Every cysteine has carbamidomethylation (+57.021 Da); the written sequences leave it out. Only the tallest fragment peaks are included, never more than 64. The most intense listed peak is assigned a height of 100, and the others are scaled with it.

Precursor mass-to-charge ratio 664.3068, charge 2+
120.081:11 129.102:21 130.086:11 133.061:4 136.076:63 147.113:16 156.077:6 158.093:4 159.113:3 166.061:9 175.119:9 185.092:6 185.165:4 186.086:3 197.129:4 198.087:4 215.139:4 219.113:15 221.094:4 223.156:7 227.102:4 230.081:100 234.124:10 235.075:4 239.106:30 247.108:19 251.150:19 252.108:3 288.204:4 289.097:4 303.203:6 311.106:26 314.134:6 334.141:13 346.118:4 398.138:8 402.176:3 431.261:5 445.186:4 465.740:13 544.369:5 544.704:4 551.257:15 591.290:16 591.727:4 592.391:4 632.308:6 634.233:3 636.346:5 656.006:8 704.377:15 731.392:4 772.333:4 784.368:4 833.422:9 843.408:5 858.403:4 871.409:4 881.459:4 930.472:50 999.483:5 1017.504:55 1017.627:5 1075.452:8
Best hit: YM[+15.9949]SPELCQGVK
Confidence: 99%
Close rivals: -
Elemental formula: C56H90N14O19S2 | Calculated monoisotopic mass: 1326.5948 Da | Precursor mass error: +3.2 ppm | Intensity explained: 53% | Bond coverage: 8 of 10 | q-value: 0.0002 | Precursor neutral mass: 1326.599 Da | Cleavage: one end was not made by the enzyme | Residues whose order the peaks leave open: Y1-M2, G9-V10
Peaks accounted for: {"y1-H2O+": 129.102, "y1-NH3+": 130.086, "imm. Y": 136.076, "y1+": 147.113, "int(QG-CO)": 158.093, "int(SP)": 185.092, "int(QG)": 186.086, "int(PE)": 227.102, "int(M[+15.9949]S)": 235.075, "b2-CH4SO+": 247.108, "int(CQ)": 289.097, "y3+": 303.203, "b2+": 311.106, "int(SPE)": 314.134, "b3-CH4SO+": 334.141, "int(CQG)": 346.118, "b3+": 398.138, "y4+": 431.261, "int(CQGV)": 445.186, "y8++": 465.740, "y5+": 591.290, "p-CH4SO++": 632.308, "y6+": 704.377, "y7+": 833.422, "y8+": 930.472, "y9+": 1017.504}

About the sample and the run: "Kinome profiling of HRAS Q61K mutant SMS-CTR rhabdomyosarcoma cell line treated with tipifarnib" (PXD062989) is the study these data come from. Organism: Homo sapiens. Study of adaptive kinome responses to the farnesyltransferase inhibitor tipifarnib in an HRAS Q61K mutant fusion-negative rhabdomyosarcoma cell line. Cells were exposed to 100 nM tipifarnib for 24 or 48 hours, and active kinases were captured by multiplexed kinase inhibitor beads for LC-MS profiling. Sample conditions: strain: SMS-CTR; material: rhabdomyosarcoma cell line; genotype: HRAS Q61K mutant; extract: multiplexed kinase inhibitor bead enrichment. Peptides were generated by digestion with trypsin. Recorded with HCD fragmentation (instrument: Q Exactive HF).